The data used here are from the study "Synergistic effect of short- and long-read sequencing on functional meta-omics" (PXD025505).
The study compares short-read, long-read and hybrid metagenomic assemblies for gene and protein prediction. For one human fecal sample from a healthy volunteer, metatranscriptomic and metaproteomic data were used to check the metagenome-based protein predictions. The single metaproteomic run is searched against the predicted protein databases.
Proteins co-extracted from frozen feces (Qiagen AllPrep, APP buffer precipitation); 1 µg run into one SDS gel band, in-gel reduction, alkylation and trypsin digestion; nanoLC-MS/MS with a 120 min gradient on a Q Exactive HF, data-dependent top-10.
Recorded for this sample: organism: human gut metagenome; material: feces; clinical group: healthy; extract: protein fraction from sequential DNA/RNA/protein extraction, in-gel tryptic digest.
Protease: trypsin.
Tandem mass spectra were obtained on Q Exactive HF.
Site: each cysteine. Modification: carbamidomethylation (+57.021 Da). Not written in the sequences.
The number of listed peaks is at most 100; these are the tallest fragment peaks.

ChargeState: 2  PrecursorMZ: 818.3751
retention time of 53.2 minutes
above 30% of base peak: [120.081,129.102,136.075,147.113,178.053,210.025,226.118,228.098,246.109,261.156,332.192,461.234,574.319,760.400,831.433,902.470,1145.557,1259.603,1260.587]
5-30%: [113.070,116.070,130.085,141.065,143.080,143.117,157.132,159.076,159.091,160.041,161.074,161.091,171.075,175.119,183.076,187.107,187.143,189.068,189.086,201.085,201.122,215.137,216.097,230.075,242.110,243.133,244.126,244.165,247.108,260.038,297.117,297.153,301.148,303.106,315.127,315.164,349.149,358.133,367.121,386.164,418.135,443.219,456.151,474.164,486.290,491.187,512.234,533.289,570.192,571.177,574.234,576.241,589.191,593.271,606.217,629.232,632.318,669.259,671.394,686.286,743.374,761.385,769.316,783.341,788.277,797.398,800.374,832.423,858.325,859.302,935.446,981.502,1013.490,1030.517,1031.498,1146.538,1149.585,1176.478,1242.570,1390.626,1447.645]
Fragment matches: {"147.113": "y_1", "261.156": "y_2", "332.192": "y_3", "461.234": "y_4", "574.319": "y_5", "760.400": "y_6", "831.433": "y_7", "902.470": "y_8", "1030.517": "y_9", "1145.557": "y_10", "1259.603": "y_11", "1390.626": "y_12", "1447.645": "y_13", "189.086": "b_2", "246.109": "b_3", "491.187": "b_5", "606.217": "b_6", "129.102": "y_1-H2O", "130.085": "y_1-NH3", "244.126": "y_2-NH3", "315.164": "y_3-NH3", "443.219": "y_4-H2O", "743.374": "y_6-NH3", "1013.490": "y_9-NH3", "1242.570": "y_11-NH3", "171.075": "b_2-H2O", "228.098": "b_3-H2O", "474.164": "b_5-NH3", "589.191": "b_6-NH3", "788.277": "b_8-NH3", "858.325": "b_9-H2O", "161.091": "a_2", "141.065": "int TG-H2O", "143.080": "int AA", "159.076": "int TG", "161.074": "int GM-CO", "183.076": "int EA-H2O", "189.068": "int GM", "201.085": "int EA", "215.137": "int LE-CO", "230.075": "int ND", "243.133": "int LE", "315.127": "int DQA", "358.133": "int NDQ", "386.164": "int DQAA", "418.135": "int GMND", "159.091": "imm W"}
Rank 1: STGMNDQAAWLEANK (confidence 99%)
Chemical formula: C68H106N20O25S; Calculated monoisotopic mass: 1634.7359 Da; Error: -0.1 ppm; Matched intensity: 68%; Cleavages seen: 13 of 14; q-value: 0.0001; Neutral mass: 1634.736 Da; Residues whose order the peaks leave open: S1-T2